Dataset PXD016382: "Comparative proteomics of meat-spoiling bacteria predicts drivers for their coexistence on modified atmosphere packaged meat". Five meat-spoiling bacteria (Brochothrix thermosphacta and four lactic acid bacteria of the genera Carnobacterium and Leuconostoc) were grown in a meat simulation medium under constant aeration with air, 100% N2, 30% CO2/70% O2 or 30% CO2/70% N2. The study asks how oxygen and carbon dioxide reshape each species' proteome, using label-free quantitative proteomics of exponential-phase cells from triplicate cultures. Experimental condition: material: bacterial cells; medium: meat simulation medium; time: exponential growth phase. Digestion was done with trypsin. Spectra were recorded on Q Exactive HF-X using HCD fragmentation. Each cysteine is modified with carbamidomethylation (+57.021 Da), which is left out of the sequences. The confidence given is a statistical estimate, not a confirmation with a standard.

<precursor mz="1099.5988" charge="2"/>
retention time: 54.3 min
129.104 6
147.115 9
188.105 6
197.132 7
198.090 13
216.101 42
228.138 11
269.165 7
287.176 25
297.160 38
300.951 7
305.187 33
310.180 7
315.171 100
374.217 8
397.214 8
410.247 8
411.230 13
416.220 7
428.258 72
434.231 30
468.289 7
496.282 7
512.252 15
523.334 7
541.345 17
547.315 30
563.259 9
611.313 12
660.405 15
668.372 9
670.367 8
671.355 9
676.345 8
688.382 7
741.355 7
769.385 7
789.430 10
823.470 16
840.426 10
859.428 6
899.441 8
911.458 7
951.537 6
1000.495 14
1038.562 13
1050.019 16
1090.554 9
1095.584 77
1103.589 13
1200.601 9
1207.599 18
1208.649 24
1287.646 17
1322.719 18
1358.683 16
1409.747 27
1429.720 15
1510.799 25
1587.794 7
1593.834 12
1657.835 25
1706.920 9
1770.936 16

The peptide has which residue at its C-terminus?
Residue: lysine (K).

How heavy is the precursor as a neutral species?
First m/z − 1.00728, then × 2: 2197.183 Da.

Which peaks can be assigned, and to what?
129.104 y1-H2O, 147.115 y1, 188.105 a2, 198.090 b2-H2O, 216.101 b2, 228.138 int. NI, 287.176 a3, 297.160 b3-H2O, 305.187 y3, 315.171 b3, 374.217 int. IIM(ox), 410.247 b4-H2O, 411.230 b4-NH3, 416.220 y4-H2O, 428.258 b4, 434.231 y4, 523.334 b5-H2O, 541.345 b5, 547.315 y5, 660.405 y6, 670.367 b6-H2O, 671.355 b6-NH3, 688.382 b6, 789.430 b7, 823.470 y7, 951.537 y8, 1038.562 y9, 1095.584 y10, 1103.589 b10, 1322.719 y12, 1358.683 b13-NH3, 1409.747 y13, 1510.799 y14, 1593.834 y15-CH4SO, 1657.835 y15, 1706.920 y16-CH4SO, 1770.936 y16

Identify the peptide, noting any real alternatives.
#1 NTVIIM(ox)TSNIGSQYLLEGTK - 90%
Looks chimeric with: VPEGLDSAAASSITCAGVTTYK, charge 2, m/z 1099.54; its peaks: 197.132 b2, 310.180 y2, 496.282 b5, 611.313 b6, 668.372 y6, 769.385 b8, 840.426 b9, 899.441 y8, 911.458 b10, 1000.495 y9, 1287.646 y12, 1429.720 y14, 1587.794 y16